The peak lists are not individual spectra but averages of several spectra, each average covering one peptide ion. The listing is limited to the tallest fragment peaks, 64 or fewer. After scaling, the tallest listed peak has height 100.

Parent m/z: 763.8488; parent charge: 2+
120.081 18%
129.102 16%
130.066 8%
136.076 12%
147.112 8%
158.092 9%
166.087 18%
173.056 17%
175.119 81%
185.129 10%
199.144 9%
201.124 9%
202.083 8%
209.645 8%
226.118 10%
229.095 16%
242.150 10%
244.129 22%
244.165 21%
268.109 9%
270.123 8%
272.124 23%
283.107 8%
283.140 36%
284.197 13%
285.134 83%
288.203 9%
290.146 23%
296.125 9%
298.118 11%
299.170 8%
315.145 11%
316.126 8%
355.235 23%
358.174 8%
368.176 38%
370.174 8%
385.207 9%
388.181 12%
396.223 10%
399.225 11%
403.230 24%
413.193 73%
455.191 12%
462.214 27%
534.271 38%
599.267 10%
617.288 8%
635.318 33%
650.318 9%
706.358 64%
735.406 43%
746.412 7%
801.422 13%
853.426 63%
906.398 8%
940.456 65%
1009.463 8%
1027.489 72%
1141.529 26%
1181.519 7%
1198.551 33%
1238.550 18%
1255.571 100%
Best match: DGVGGNSSFATMIDR, probability 99%
Molecular formula: C62H99N19O24S
Calculated mass: 1525.6831 Da
Protein's organism: Escherichia coli
Annotation:
120.081  imm(F)
158.092  y1-NH3
173.056  b2
175.119  y1
202.083  int(NS)
229.095  int(GGN)
244.129  a3
272.124  b3
290.146  y2
316.126  int(GGNS)
403.230  y3
462.214  y8-NH3++
534.271  y4
635.318  y5
706.358  y6
853.426  y7
940.456  y8
1027.489  y9
1141.529  y10
1181.519  y11-NH3
1198.551  y11
1238.550  y12-NH3
1255.571  y12

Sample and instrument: The origin of the sample is Escherichia coli. The technique used to fragment the peptides was HCD.